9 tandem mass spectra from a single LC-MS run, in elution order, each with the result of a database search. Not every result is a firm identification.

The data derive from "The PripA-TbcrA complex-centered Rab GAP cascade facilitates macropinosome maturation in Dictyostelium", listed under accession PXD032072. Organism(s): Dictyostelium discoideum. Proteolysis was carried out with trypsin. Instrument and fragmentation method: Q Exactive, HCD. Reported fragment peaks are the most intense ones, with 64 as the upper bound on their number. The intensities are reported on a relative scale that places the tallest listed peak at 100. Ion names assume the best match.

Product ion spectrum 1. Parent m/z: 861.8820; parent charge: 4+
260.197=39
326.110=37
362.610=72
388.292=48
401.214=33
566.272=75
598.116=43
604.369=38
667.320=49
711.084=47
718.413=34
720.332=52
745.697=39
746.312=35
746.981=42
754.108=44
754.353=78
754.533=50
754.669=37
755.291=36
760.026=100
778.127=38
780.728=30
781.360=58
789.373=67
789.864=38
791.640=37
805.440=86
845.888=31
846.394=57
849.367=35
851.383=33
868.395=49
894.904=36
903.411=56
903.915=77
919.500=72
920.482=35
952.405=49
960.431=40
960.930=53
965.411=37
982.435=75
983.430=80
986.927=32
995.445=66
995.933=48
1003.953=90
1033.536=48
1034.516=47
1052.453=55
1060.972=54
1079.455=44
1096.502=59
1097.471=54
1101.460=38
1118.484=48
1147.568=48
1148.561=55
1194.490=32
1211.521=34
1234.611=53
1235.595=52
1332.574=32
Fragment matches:
mz,ion
1003.953,y18^2
805.440,y7
983.430,b11 isotope
903.915,y16^2 isotope
566.272,b7
982.435,b11
789.373,y14^2
995.445,y18-NH3^2
781.360,b9
846.394,y15^2
903.411,y16^2
1052.453,y19-NH3^2
1148.561,y10
1060.972,y19^2
960.930,y17^2 isotope
1235.595,y11
667.320,b8
868.395,b10
388.292,y3
1034.516,y9
1079.455,b12-NH3
960.431,y17^2
260.197,y2
604.369,y5
965.411,b11-NH3
894.904,y16-NH3^2
920.482,y8
718.413,y6
1332.574,y24^2
Ranking: {"GGGSGIHTNSNNNNNSNNNNNNSNNN(+0.98)SNTDKIK": "25%", "GGGSGIHTNSNNNNNSNNNNNNSN(+0.98)NNSNTDKIK": "20%", "GGGSGIHTNSNNNNNSNNNNNNSNN(+0.98)NSNTDKIK": "15%", "GGGSGIHTNSNNNNNSNN(+0.98)NNNNSNNNSNTDKIK": "10%"}

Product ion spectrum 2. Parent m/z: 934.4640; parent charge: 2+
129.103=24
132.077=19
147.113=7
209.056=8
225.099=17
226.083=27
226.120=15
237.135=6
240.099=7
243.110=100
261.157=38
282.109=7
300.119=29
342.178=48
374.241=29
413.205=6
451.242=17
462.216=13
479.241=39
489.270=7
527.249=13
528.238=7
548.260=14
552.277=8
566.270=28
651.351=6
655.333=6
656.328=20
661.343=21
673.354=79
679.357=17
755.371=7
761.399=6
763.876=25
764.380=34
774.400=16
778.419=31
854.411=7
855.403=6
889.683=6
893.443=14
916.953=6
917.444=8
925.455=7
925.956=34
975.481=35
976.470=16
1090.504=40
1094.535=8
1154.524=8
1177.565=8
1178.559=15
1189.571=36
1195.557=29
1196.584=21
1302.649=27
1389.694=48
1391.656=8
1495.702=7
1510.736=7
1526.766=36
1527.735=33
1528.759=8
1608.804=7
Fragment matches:
mz,ion
243.110,b2
673.354,y6
342.178,b3
1389.694,y13
1090.504,y10
479.241,b4
261.157,y2
1526.766,y14
1189.571,y11
975.481,y9
925.956,precursor-NH3^2
764.380,y14^2 isotope
778.419,b7
374.241,y3
1195.557,b11
300.119,int(PSD)
566.270,b5
226.083,b2-NH3
1302.649,y12
763.876,y14^2
129.103,y1-H2O
661.343,b6-H2O
656.328,y6-NH3
451.242,a4
225.099,b2-H2O
679.357,b6
774.400,y7
1178.559,b11-NH3
548.260,b5-H2O
893.443,b8
527.249,int(PSDLN)
462.216,b4-NH3
1177.565,b11-H2O
1094.535,b10
147.113,y1
1608.804,y15-NH3
925.455,precursor-H2O^2
282.109,int(PSD-H2O)
755.371,y14-NH3^2
489.270,y4
761.399,b7-NH3
237.135,int(VH)
655.333,y6-H2O
413.205,int(PSDL)
Ranking: {"NQVHSLVDSNTPSDLNK": "99%"}

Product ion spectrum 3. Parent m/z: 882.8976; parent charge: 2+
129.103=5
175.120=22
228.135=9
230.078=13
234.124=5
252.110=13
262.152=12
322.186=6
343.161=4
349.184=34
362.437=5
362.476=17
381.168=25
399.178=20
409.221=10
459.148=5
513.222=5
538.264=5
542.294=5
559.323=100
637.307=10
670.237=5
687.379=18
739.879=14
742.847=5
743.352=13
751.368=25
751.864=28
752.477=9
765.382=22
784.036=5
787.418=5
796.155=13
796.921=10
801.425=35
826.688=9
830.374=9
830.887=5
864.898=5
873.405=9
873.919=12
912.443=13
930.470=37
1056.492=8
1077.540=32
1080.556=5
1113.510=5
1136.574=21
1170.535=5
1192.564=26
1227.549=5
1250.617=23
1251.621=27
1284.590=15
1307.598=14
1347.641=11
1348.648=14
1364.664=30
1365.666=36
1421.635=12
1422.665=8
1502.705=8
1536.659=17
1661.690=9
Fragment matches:
mz,ion
559.323,y5
930.470,y8
801.425,y7
349.184,y3
1077.540,y9
1192.564,y10
175.120,y1
687.379,y6
1536.659,y13
1307.598,y11
230.078,int(ND)
262.152,y2
1421.635,y12
228.135,b2
670.237,b6-NH3
542.294,y5-NH3
459.148,int(NDND)
343.161,b3
Ranking: {"INDNDDFENQPLSSR as its M+1 isotope": "98%"}

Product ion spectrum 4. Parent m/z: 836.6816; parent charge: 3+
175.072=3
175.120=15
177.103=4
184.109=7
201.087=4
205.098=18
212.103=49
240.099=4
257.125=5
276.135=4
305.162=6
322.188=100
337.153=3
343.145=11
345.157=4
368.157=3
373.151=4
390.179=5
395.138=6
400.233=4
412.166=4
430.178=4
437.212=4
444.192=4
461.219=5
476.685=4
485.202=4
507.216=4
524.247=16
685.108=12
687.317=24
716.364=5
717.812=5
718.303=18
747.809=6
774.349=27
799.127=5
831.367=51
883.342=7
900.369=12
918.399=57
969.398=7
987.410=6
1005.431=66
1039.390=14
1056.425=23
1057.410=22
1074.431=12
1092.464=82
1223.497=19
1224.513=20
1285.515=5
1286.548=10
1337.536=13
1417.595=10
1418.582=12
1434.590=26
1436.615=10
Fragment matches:
mz,ion
322.188,y2
1092.464,y10
1005.431,y9
918.399,y8
831.367,y7
212.103,int(PN)
774.349,y6
1434.590,y13
687.317,y5
1056.425,b12-H2O
1057.410,b12-NH3
1223.497,y11
205.098,b2
524.247,y4
175.120,y1
1337.536,y12
900.369,b10
1074.431,b12
343.145,int(PNM)
1417.595,y13-NH3
184.109,int(PN-CO)
883.342,b10-NH3
969.398,b11-H2O
987.410,b11
305.162,y2-NH3
1285.515,b14
390.179,b4
257.125,int(ANA)
461.219,b5
717.812,y13^2
430.178,int(SPNM)
276.135,b3
177.103,a2
373.151,b4-NH3
507.216,y4-NH3
444.192,b5-NH3
437.212,y3
175.072,int(SS)
Ranking: {"FGANAN(-17.03)GNGNSSPNMSSSGSYSDFR": "25%", "FGANANGN(-17.03)GNSSPNMSSSGSYSDFR": "25%", "FGANANGNGN(-17.03)SSPNMSSSGSYSDFR": "25%"}

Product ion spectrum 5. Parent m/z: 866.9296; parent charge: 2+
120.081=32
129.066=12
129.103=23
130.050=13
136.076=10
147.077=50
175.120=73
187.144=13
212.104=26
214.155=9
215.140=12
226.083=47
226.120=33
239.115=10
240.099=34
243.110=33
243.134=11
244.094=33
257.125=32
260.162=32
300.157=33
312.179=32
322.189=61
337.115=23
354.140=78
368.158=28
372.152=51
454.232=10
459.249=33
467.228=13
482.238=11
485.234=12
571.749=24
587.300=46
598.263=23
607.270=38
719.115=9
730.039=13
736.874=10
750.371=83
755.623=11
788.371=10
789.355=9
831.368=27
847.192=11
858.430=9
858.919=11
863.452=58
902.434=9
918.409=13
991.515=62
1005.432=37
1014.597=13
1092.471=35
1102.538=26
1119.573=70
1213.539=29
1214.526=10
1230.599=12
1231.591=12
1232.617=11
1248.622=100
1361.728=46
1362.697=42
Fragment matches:
mz,ion
1248.622,y9
750.371,y5
354.140,b3-H2O
175.120,y1
1119.573,y8
991.515,y7
863.452,y6
372.152,b3
226.083,b2-H2O
243.110,int(NQ)
459.249,y3
244.094,b2
312.179,y2
257.125,int(QQ)
120.081,imm. F
1102.538,y8-NH3
467.228,b4-H2O
1231.591,y9-NH3
485.234,b4
1230.599,y9-H2O
215.140,int(LE-CO)
243.134,int(LE)
736.874,y11-NH3^2
136.076,imm. Y
Ranking: {"ENQLEQQLYQFHR": "99%"}

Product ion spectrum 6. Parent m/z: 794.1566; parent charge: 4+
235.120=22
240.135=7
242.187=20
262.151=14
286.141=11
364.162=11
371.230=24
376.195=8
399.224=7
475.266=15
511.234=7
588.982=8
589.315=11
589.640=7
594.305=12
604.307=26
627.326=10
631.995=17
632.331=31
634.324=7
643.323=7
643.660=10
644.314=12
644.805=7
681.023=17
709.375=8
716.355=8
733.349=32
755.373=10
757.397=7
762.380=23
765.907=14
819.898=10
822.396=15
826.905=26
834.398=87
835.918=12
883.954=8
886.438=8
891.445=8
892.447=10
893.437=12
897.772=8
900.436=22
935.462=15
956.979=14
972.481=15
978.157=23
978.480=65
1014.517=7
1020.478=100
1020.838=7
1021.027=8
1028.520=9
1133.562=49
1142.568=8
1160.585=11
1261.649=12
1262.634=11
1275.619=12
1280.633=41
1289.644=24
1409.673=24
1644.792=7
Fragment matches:
mz,ion
1020.478,y8
834.398,y7
1133.562,y9
1280.633,y10
733.349,y6
632.331,b16^3 isotope
604.307,y5
1409.673,y11
371.230,b3
235.120,int(PH)
242.187,b2
681.023,b17^3
631.995,b16^3
822.396,y13^2
475.266,y4
262.151,y2
765.907,b13^2
364.162,int(PHE)
589.315,b15^3 isotope
376.195,y3
588.982,b15^3
1021.027,b17^2
757.397,b13-NH3^2
1020.838,y25^3
511.234,int(FPHE)
Ranking: {"IKELESSRPVE(+14.02)TFPHEFLWTEEVNSR": "35%", "IKELE(+14.02)SSRPVETFPHEFLWTEEVNSR": "35%", "IKELESSR(+14.02)PVETFPHEFLWTEEVNSR": "5%"}

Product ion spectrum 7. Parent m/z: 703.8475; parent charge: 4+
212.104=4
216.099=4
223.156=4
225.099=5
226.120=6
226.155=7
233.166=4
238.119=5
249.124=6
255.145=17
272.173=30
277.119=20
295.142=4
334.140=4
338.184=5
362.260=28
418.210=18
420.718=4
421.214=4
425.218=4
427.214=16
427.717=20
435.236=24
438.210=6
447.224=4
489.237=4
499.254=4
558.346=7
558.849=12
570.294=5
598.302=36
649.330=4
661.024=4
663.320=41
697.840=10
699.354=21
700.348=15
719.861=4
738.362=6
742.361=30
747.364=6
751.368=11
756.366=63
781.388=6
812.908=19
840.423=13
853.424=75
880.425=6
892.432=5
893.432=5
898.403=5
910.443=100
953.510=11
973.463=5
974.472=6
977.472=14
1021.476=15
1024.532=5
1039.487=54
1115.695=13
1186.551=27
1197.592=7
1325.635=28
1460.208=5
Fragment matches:
mz,ion
910.443,y8
853.424,y7
756.366,y6
1039.487,y9
663.320,b13^2
598.302,y4
272.173,y2
1325.635,b13
1186.551,y10
435.236,y3
699.354,y5
277.119,int(FE)
427.717,y7^2 isotope
812.908,b15^2
418.210,y3-NH3
255.145,y2-NH3
427.214,y7^2
1021.476,y9-H2O
977.472,y17-NH3^2
840.423,b8
953.510,b9
249.124,int(FE-CO)
738.362,b21^3
747.364,b14-H2O^2
1024.532,b10
893.432,y8-NH3
225.099,int(SH)
338.184,int(SHI)
892.432,y8-H2O
212.104,int(GPG)
425.218,int(TVSH)
447.224,int(LFEG)
420.718,b8^2
499.254,b5-H2O
334.140,int(FEG)
Ranking: {"ADKTTVSHIAGDEWLFEGPGTYYPR as its M+2 isotope": "99%"}

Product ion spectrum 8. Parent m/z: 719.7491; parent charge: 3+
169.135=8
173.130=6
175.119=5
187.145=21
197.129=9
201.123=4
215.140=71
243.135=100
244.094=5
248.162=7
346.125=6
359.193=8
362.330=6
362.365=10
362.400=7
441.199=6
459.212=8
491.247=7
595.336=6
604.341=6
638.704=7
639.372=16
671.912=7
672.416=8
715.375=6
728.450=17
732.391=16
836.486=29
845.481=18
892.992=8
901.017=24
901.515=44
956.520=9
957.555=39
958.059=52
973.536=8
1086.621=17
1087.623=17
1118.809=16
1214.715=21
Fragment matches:
mz,ion
243.135,b2
215.140,a2
958.059,y16^2 isotope
901.515,y15^2 isotope
957.555,y16^2
836.486,y14^2
901.017,y15^2
1214.715,y10
845.481,y7
1087.623,y9 isotope
728.450,y12^2
1086.621,y9
732.391,y6
956.520,y8-NH3
459.212,int(EIES)
973.536,y8
672.416,y11^2 isotope
359.193,y3-NH3
491.247,y4
248.162,y2
638.704,y16^3
671.912,y11^2
346.125,int(ESE)
604.341,y5
244.094,int(DQ)
Ranking: {"LEIESEIKKLQLQLDQTK as its M+1 isotope": "99%"}

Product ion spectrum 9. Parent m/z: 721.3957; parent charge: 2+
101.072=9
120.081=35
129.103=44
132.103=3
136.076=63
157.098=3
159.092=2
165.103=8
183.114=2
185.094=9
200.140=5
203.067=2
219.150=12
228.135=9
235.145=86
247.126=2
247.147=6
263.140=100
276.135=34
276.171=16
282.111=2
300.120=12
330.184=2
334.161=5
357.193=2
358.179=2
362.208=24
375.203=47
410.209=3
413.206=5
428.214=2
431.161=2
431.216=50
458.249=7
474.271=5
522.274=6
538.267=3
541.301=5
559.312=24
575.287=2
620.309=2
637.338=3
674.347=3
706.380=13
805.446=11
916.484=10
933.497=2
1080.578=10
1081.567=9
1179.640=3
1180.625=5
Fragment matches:
mz,ion
263.140,b2
235.145,a2
136.076,imm. Y
431.216,y4
375.203,int(VFQ)
120.081,imm. F
276.135,int(FQ)
559.312,y5
362.208,b3
276.171,int(FK)
706.380,y6
219.150,int(VF-CO)
300.120,int(PSD)
805.446,y7
1080.578,y9
916.484,y8-NH3
228.135,int(QV)
185.094,int(PS)
101.072,imm. Q
458.249,y8-H2O^2
247.147,int(VF)
522.274,int(FQVF)
200.140,int(QV-CO)
413.206,y4-H2O
541.301,y5-H2O
474.271,int(VFQV)
334.161,y3
157.098,int(PS-CO)
538.267,int(YVFQ)
410.209,int(YVF)
637.338,b5
132.103,y1
1179.640,y10
620.309,b5-NH3
247.126,y2
428.214,int(KPSD)
933.497,y8
203.067,int(SD)
282.111,int(PSD-H2O)
Ranking: {"VYVFQVFKPSDL": "99%"}